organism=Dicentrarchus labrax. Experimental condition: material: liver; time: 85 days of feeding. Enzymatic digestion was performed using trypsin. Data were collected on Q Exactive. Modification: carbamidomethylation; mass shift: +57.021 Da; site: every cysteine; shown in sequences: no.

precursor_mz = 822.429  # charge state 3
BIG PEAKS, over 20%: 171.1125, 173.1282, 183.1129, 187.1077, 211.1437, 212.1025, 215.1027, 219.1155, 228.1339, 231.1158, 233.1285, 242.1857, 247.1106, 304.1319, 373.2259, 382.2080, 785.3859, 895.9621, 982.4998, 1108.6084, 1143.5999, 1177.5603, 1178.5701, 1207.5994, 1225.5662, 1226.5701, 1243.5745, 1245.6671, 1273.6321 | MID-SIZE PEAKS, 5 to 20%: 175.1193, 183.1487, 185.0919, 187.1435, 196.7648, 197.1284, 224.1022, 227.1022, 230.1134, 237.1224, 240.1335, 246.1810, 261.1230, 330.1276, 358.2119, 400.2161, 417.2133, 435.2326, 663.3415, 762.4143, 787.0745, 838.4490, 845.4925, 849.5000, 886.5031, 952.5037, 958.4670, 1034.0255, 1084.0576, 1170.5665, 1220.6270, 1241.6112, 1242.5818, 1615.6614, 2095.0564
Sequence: GLQTYLDSITQHPLLSSSMFVK (prob. 90%)
Elemental formula: C111H177N27O34S; Matched intensity: 18%; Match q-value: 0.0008; Source protein: PX domain containing serine/threonine kinase (pxk, A0A8C4D9E5); Position in protein: 92-113; Organism: Dicentrarchus labrax; Measured neutral mass: 2464.265 Da; Order taken from the database: G1-L2, Y5-Q11, P13-L15, S16-M19, V21-K22
Fragment assignments: 246.1810 y2, 197.1284 y3++, 785.3859 y7, 1108.6084 y10, 1245.6671 y11, 1084.0576 y19++, 171.1125 b2, 400.2161 b4, 382.2080 b4-H2O